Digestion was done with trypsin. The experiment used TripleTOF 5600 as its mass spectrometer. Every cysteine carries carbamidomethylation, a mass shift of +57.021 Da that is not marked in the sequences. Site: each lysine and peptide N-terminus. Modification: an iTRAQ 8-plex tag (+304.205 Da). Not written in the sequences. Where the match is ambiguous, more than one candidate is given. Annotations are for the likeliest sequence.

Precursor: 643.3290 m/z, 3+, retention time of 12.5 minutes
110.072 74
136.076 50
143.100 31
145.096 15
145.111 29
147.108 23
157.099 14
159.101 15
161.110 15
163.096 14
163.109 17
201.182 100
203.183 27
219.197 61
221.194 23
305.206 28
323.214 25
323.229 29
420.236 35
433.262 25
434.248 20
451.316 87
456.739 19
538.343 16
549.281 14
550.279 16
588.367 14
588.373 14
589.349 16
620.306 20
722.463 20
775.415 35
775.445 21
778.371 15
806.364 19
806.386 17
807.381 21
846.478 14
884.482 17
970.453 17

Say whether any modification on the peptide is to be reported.
No modification to report.

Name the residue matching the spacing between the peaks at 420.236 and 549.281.
Here the gap is 129.045, a match for glutamate (E) with its residue mass of 129.043.

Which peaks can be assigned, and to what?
{"110.07": "imm H", "136.08": "imm Y", "420.24": "b1", "451.32": "y1", "549.28": "b2", "588.37": "y2", "806.39": "b5", "846.48": "y4"}

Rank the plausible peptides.
DEAGEYLEEHK, firm

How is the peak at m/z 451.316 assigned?
The signal at m/z 451.316 is annotated y1: the last residue (K), charge 1+.

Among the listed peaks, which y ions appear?
y1, y2 and y4.